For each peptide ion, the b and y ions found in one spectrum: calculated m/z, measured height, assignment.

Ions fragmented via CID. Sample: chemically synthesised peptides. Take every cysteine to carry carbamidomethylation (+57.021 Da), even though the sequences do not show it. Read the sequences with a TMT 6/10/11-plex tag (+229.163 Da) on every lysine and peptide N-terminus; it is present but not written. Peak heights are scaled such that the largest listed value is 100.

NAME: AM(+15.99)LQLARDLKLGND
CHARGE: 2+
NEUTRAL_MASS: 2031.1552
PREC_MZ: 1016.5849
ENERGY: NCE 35
807.992:33 b10 2+
864.534:17 b11 2+
888.535:100 y6
950.066:50 b13 2+
1144.635:50 b8

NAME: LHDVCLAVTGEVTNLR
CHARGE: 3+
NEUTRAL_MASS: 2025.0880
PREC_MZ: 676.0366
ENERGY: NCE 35
288.203:6 y2
298.174:4 b3 2+
343.254:2 b1
347.708:4 b4 2+
402.246:13 y3
427.723:15 b5 2+
445.241:3 y8 2+
480.313:1 b2
484.265:27 b6 2+
494.775:2 y9 2+
503.294:19 y4
519.784:100 b7 2+
530.293:2 y10 2+
569.318:37 b8 2+
586.835:3 y11 2+
595.340:5 b3
602.362:14 y5
619.842:34 b9 2+
648.353:12 b10 2+
694.409:6 b4
712.874:28 b11 2+
716.385:2 y13 2+
731.405:14 y6
762.408:32 b12 2+
788.426:51 y7
812.932:15 b13 2+
842.428:3 y15 2+
854.439:4 b5
869.953:14 b14 2+
889.474:45 y8
926.495:13 b15 2+
967.523:3 b6
988.542:16 y9
1038.560:4 b7
1059.579:8 y10
1137.629:3 b8
1172.663:1 y11

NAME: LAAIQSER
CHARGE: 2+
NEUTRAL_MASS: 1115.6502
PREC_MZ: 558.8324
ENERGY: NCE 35
175.119:26 y1
304.162:3 y2
316.672:12 y5 2+
343.254:40 b1
387.709:5 y7 2+
391.194:7 y3
414.291:36 b2
485.328:77 b3
519.252:14 y4
598.413:68 b4
632.336:17 y5
703.373:38 y6
726.471:59 b5
774.410:100 y7
813.503:22 b6
942.546:53 b7

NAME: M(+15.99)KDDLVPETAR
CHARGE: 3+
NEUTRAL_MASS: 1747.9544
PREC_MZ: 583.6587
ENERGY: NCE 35
175.119:4 y1
246.156:1 y2
287.153:3 y5 2+
347.204:25 y3
367.735:2 b2 2+
377.206:2 b1
393.229:51 y7 2+
425.249:36 b3 2+
450.743:100 y8 2+
476.246:2 y4
482.762:87 b4 2+
508.256:2 y9 2+
539.304:22 b5 2+
573.299:31 y5
588.839:12 b6 2+
637.365:1 b7 2+
672.367:7 y6
686.885:8 y10 2+
701.886:29 b8 2+
734.464:1 b2
752.410:6 b9 2+
785.452:71 y7
787.929:15 b10 2+
900.479:33 y8
1015.505:2 y9
1176.670:4 b6